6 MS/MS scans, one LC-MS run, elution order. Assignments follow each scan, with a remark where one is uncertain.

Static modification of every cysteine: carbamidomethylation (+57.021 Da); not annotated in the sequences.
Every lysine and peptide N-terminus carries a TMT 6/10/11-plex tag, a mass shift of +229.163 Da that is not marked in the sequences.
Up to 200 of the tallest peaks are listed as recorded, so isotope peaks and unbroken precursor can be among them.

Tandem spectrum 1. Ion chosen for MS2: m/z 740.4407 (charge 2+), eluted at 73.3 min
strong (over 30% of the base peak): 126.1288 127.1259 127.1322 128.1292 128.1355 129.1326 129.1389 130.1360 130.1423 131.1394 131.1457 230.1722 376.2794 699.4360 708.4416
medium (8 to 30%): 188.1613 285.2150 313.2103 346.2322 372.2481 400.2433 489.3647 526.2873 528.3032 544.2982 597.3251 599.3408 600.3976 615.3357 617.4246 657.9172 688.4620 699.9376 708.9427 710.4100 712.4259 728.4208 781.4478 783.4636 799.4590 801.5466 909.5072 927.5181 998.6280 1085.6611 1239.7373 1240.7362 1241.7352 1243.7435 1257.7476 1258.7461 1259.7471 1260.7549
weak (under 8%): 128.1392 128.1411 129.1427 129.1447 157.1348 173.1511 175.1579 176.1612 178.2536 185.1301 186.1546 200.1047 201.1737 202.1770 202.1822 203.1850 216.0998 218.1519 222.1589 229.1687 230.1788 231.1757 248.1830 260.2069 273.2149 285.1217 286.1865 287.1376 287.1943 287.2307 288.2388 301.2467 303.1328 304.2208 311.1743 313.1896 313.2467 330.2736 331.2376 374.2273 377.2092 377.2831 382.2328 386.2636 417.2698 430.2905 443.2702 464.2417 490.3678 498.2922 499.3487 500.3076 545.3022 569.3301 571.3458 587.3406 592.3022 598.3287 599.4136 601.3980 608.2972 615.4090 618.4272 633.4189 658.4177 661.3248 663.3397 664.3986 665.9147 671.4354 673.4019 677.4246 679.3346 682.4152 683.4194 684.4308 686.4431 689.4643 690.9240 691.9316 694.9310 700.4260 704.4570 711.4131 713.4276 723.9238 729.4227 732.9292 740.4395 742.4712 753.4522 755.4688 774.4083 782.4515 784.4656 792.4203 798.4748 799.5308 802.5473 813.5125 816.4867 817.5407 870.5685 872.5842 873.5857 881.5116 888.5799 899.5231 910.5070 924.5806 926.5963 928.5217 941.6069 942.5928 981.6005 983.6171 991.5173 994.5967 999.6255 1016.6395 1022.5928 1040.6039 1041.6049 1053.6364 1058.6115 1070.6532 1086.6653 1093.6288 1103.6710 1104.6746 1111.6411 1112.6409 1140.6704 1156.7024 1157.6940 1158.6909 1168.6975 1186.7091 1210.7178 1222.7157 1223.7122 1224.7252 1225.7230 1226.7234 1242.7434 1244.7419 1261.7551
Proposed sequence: M[+31.9898]SQALAQLK
Match probability: 40%
Other candidates: other (60%)
Annotation: 126.1288 is tag reporter; 127.1259 is tag reporter; 127.1322 is tag reporter; 128.1292 is tag reporter; 128.1355 is tag reporter; 128.1392 is tag reporter; 128.1411 is tag reporter; 129.1326 is tag reporter; 129.1389 is tag reporter; 129.1427 is tag reporter; 129.1447 is tag reporter; 130.1360 is tag reporter; 130.1423 is tag reporter; 131.1394 is tag reporter; 131.1457 is tag reporter; 230.1722 is intact tag; 231.1757 is intact tag+i; 376.2794 is y1; 377.2831 is y1+i; 489.3647 is y2; 490.3678 is y2+i; 599.4136 is y3-H2O; 600.3976 is y3-NH3; 601.3980 is y3-NH3+i; 608.2972 is b3; 617.4246 is y3; 618.4272 is y3+i; 661.3248 is b4-H2O; 671.4354 is y4-NH3; 679.3346 is b4; 688.4620 is y4; 689.4643 is y4+i; 740.4395 is precursor²⁺; 774.4083 is b5-H2O; 792.4203 is b5; 801.5466 is y5; 802.5473 is y5+i; 872.5842 is y6; 873.5857 is y6+i; 983.6171 is y7-NH3; 991.5173 is b7; 1070.6532 is y8-NH3

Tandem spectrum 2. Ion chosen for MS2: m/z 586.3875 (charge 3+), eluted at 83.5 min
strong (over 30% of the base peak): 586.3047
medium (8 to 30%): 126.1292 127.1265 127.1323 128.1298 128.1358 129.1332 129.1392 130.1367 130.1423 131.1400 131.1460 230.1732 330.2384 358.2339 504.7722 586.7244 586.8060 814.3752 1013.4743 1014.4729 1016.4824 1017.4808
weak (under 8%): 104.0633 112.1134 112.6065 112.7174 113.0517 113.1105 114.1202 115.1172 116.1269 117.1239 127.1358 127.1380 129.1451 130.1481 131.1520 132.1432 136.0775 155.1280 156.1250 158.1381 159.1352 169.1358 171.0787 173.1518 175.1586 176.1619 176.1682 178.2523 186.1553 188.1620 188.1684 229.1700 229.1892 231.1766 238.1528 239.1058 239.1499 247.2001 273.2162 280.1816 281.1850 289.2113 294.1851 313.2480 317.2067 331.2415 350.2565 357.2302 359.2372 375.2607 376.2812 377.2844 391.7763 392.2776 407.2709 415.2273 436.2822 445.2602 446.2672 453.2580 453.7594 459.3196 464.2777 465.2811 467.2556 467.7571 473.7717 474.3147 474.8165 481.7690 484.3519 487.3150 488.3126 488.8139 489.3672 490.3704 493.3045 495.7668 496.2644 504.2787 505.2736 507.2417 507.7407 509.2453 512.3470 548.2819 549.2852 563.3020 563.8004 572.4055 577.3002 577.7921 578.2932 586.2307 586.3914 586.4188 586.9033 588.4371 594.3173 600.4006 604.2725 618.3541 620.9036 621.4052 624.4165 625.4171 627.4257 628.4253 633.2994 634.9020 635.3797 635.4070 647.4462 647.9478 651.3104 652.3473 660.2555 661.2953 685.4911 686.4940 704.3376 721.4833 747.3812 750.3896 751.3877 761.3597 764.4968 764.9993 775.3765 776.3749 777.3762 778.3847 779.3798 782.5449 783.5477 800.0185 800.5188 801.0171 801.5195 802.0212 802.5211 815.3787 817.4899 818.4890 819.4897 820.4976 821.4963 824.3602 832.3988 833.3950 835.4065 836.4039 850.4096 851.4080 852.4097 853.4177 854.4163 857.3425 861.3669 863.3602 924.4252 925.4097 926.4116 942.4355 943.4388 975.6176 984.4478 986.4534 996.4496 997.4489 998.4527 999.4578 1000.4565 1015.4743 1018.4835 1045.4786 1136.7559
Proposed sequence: SFPGKPPVLK
Match probability: 90%
Other candidates: none
Modified residues: only the fixed ones
Protein: Probable chemoreceptor glutamine deamidase CheD (cheD, B8FTP6)
Location: 97-106
Protein's organism: Desulfitobacterium hafniense
Annotation: 126.1292 is tag reporter; 127.1265 is tag reporter; 127.1323 is tag reporter; 127.1358 is tag reporter; 127.1380 is tag reporter; 128.1298 is tag reporter; 128.1358 is tag reporter; 129.1332 is tag reporter; 129.1392 is tag reporter; 129.1451 is tag reporter; 130.1367 is tag reporter; 130.1423 is tag reporter; 130.1481 is tag reporter; 131.1400 is tag reporter; 131.1460 is tag reporter; 131.1520 is tag reporter; 132.1432 is tag reporter+i; 230.1732 is intact tag; 231.1766 is intact tag+i; 289.2113 is a1; 317.2067 is b1; 376.2812 is y1; 377.2844 is y1+i; 391.7763 is y5²⁺; 392.2776 is y5²⁺+i; 436.2822 is a2; 464.2777 is b2; 465.2811 is b2+i; 488.3126 is b5²⁺; 488.8139 is b5²⁺+i; 489.3672 is y2; 490.3704 is y2+i; 586.3914 is precursor³⁺; 588.4371 is y3; 618.3541 is b4; 634.9020 is b8²⁺; 635.4070 is b8²⁺+i; 647.4462 is y8²⁺; 647.9478 is y8²⁺+i; 685.4911 is y4; 686.4940 is y4+i; 782.5449 is y5; 783.5477 is y5+i; 975.6176 is b5

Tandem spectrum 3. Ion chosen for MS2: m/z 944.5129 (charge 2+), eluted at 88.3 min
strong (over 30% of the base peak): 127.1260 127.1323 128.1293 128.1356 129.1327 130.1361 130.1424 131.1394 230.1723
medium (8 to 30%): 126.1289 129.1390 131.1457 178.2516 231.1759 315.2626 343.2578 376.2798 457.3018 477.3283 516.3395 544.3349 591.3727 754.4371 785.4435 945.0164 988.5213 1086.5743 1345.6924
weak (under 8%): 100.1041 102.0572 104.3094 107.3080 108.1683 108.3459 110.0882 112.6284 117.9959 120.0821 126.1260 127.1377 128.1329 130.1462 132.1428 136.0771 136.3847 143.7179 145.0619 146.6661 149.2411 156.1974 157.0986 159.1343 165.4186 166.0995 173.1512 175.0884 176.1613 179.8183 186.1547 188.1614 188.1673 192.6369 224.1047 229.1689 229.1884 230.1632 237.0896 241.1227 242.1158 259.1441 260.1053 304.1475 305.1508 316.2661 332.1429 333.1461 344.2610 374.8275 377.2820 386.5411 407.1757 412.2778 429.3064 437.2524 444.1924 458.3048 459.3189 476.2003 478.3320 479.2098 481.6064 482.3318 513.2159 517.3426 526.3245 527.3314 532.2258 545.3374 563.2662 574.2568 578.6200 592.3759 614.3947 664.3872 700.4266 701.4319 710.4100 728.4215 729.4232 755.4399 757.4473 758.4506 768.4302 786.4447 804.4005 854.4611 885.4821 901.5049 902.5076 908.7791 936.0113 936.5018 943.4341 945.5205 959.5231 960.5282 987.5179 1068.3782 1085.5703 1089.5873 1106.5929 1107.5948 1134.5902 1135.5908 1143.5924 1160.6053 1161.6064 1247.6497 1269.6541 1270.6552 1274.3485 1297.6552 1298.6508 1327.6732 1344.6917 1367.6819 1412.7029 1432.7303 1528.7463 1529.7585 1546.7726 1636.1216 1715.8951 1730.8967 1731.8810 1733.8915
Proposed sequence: INSPSGW[+15.9949]FYNTK
Match probability: 90%
Other candidates: none
Modified residues: oxidation on W7
Protein: Sulfite reductase, dissimilatory-type alpha subunit (Dhaf_0252, B8G0Q1)
Location: 89-100
Protein's organism: Desulfitobacterium hafniense
Annotation: 120.0821 is imm F; 126.1260 is tag reporter; 126.1289 is tag reporter; 127.1260 is tag reporter; 127.1323 is tag reporter; 127.1377 is tag reporter; 128.1293 is tag reporter; 128.1329 is tag reporter; 128.1356 is tag reporter; 129.1327 is tag reporter; 129.1390 is tag reporter; 130.1361 is tag reporter; 130.1424 is tag reporter; 130.1462 is tag reporter; 131.1394 is tag reporter; 131.1457 is tag reporter; 132.1428 is tag reporter+i; 136.0771 is imm Y; 145.0619 is internal-SG; 224.1047 is internal-PSG-H2O; 230.1723 is intact tag; 231.1759 is intact tag+i; 242.1158 is internal-PSG; 260.1053 is internal-GW[+15.9949]; 315.2626 is a1; 316.2661 is a1+i; 343.2578 is b1; 344.2610 is b1+i; 376.2798 is y1; 377.2820 is y1+i; 407.1757 is internal-GW[+15.9949]F; 429.3064 is a2; 444.1924 is internal-PSGW[+15.9949]; 457.3018 is b2; 458.3048 is b2+i; 459.3189 is y2-H2O; 477.3283 is y2; 478.3320 is y2+i; 513.2159 is internal-W[+15.9949]FY; 516.3395 is a3; 517.3426 is a3+i; 526.3245 is b3-H2O; 527.3314 is b3-H2O+i; 544.3349 is b3; 545.3374 is b3+i; 591.3727 is y3; 592.3759 is y3+i; 700.4266 is a5; 701.4319 is a5+i; 710.4100 is b5-H2O; 728.4215 is b5; 729.4232 is b5+i; 754.4371 is y4; 755.4399 is y4+i; 757.4473 is a6; 758.4506 is a6+i; 785.4435 is b6; 786.4447 is b6+i; 901.5049 is y5; 902.5076 is y5+i; 959.5231 is a7; 987.5179 is b7; 988.5213 is b7+i; 1085.5703 is y6-H2O; 1106.5929 is a8; 1134.5902 is b8; 1135.5908 is b8+i; 1160.6053 is y7; 1161.6064 is y7+i; 1247.6497 is y8; 1269.6541 is a9; 1270.6552 is a9+i; 1297.6552 is b9; 1298.6508 is b9+i; 1327.6732 is y9-NH3; 1344.6917 is y9; 1528.7463 is y11-NH3; 1529.7585 is y11-NH3+i

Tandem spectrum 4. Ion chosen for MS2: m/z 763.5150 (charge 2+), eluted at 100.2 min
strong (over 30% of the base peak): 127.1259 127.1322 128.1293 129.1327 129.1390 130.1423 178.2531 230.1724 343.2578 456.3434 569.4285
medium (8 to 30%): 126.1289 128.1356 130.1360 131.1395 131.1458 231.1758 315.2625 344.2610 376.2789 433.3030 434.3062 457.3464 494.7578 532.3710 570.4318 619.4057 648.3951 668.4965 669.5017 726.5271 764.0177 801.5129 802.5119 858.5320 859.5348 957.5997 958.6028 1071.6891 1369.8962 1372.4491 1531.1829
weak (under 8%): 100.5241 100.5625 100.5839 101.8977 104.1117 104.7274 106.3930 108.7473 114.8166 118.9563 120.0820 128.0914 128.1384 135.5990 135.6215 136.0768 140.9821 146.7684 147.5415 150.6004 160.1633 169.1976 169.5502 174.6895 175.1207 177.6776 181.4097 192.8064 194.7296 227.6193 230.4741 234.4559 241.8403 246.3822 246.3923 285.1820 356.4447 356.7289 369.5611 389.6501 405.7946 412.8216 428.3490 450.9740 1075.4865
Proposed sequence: IIIVGPTAVGK
Match probability: 99%
Other candidates: none
Modified residues: only the fixed ones
Protein: tRNA dimethylallyltransferase (miaA, B8FWE4)
Location: 5-15
Protein's organism: Desulfitobacterium hafniense
Annotation: 126.1289 is tag reporter; 127.1259 is tag reporter; 127.1322 is tag reporter; 128.1293 is tag reporter; 128.1356 is tag reporter; 128.1384 is tag reporter; 129.1327 is tag reporter; 129.1390 is tag reporter; 130.1360 is tag reporter; 130.1423 is tag reporter; 131.1395 is tag reporter; 131.1458 is tag reporter; 230.1724 is intact tag; 231.1758 is intact tag+i; 315.2625 is a1; 343.2578 is b1; 344.2610 is b1+i; 376.2789 is y1; 428.3490 is a2; 433.3030 is y2; 434.3062 is y2+i; 456.3434 is b2; 457.3464 is b2+i; 532.3710 is y3; 569.4285 is b3; 570.4318 is b3+i; 668.4965 is b4; 801.5129 is y6; 858.5320 is y7; 957.5997 is y8; 958.6028 is y8+i

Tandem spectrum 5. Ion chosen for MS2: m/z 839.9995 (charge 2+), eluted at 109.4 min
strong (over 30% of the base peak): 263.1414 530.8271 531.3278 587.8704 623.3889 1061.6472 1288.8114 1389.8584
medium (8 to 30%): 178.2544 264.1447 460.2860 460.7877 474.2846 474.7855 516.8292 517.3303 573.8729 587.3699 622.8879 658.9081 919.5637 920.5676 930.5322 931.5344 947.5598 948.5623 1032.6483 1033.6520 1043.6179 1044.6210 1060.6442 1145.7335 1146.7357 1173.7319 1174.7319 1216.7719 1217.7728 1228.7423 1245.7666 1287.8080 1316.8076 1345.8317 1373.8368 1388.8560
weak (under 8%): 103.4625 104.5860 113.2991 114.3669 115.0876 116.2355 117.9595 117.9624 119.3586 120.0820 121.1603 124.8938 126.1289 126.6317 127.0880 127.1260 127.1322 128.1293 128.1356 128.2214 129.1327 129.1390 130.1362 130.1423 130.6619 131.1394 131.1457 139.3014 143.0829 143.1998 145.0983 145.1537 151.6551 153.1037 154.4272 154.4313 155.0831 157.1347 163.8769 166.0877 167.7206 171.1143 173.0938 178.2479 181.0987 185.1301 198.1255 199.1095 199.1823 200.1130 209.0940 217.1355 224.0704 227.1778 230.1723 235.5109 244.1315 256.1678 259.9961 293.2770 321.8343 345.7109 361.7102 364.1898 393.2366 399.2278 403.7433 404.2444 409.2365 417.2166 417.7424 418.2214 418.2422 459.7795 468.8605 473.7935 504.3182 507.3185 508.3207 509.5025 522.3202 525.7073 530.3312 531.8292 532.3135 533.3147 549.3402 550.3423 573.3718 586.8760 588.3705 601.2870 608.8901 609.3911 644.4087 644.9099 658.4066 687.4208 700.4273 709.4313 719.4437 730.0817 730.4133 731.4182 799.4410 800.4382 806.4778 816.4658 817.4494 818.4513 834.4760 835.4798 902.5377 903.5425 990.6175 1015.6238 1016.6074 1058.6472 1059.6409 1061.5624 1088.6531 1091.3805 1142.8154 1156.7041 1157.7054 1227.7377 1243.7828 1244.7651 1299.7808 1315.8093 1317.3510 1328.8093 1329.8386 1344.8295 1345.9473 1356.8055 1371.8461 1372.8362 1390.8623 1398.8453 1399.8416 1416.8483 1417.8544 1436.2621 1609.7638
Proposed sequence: YRPTSLIIAATPF
Match probability: 99%
Other candidates: none
Modified residues: only the fixed ones
Protein: Pyruvate kinase (Dhaf_2755, B8FWG8)
Location: 385-397
Protein's organism: Desulfitobacterium hafniense
Annotation: 120.0820 is imm F; 126.1289 is tag reporter; 127.1260 is tag reporter; 127.1322 is tag reporter; 128.1293 is tag reporter; 128.1356 is tag reporter; 129.1327 is tag reporter; 129.1390 is tag reporter; 130.1362 is tag reporter; 130.1423 is tag reporter; 131.1394 is tag reporter; 131.1457 is tag reporter; 166.0877 is y1; 230.1723 is intact tag; 244.1315 is internal-AAT; 256.1678 is internal-IAA; 263.1414 is y2; 264.1447 is y2+i; 364.1898 is y3; 393.2366 is b1; 399.2278 is internal-PTSL; 417.2166 is y4-H2O; 474.2846 is b6²⁺; 474.7855 is b6²⁺+i; 530.8271 is b7²⁺; 531.3278 is b2-H2O; 532.3135 is b2-NH3; 533.3147 is b2-NH3+i; 549.3402 is b2; 550.3423 is b2+i; 587.3699 is b8²⁺; 622.8879 is b9²⁺; 658.4066 is b10²⁺; 730.4133 is b4-NH3; 731.4182 is b4-NH3+i; 806.4778 is a5; 816.4658 is b5-H2O; 817.4494 is b5-NH3; 834.4760 is b5; 919.5637 is a6; 920.5676 is a6+i; 930.5322 is b6-NH3; 931.5344 is b6-NH3+i; 947.5598 is b6; 948.5623 is b6+i; 1032.6483 is a7; 1043.6179 is b7-NH3; 1060.6442 is b7; 1145.7335 is a8; 1156.7041 is b8-NH3; 1157.7054 is b8-NH3+i; 1173.7319 is b8; 1174.7319 is b8+i; 1216.7719 is a9; 1227.7377 is b9-NH3; 1244.7651 is b9; 1287.8080 is a10; 1315.8093 is b10; 1388.8560 is a11; 1398.8453 is b11-H2O; 1416.8483 is b11

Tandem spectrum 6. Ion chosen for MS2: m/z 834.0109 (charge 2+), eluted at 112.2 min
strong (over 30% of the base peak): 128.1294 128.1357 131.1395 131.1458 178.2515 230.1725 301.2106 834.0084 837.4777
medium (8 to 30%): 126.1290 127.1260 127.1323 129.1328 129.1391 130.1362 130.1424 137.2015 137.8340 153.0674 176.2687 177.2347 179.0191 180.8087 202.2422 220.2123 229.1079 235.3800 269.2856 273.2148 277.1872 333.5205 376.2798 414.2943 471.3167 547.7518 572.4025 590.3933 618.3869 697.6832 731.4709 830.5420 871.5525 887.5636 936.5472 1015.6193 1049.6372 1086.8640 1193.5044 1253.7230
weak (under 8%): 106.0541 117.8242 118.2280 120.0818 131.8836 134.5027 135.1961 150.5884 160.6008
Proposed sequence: AIGFLVGQIM[+31.9898]K
Match probability: 90%
Other candidates: none
Modified residues: dioxidation on M10
Protein: Aspartyl/glutamyl-tRNA(Asn/Gln) amidotransferase subunit B (gatB, B8FP47)
Location: 452-462
Protein's organism: Desulfitobacterium hafniense
Annotation: 120.0818 is imm F; 126.1290 is tag reporter; 127.1260 is tag reporter; 127.1323 is tag reporter; 128.1294 is tag reporter; 128.1357 is tag reporter; 129.1328 is tag reporter; 129.1391 is tag reporter; 130.1362 is tag reporter; 130.1424 is tag reporter; 131.1395 is tag reporter; 131.1458 is tag reporter; 230.1725 is intact tag; 273.2148 is a1; 301.2106 is b1; 376.2798 is y1; 414.2943 is b2; 471.3167 is b3; 590.3933 is a4; 618.3869 is b4; 731.4709 is b5; 830.5420 is b6; 834.0084 is precursor²⁺; 837.4777 is y5; 887.5636 is b7; 936.5472 is y6; 1015.6193 is b8; 1049.6372 is y7; 1253.7230 is y9

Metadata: Species sampled: Desulfitobacterium hafniense DCB-2. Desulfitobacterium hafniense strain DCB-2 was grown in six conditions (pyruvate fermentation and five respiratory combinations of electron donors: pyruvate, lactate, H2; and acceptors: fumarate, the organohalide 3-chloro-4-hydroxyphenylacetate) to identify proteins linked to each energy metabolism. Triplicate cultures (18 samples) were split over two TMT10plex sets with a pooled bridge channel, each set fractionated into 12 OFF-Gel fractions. Conditions of this sample: strain: DCB-2; material: cells; extract: OFF-Gel peptide fraction; fraction: 12. The protease used was trypsin. Instrument used: Orbitrap Fusion Lumos. Fragmentation used: HCD.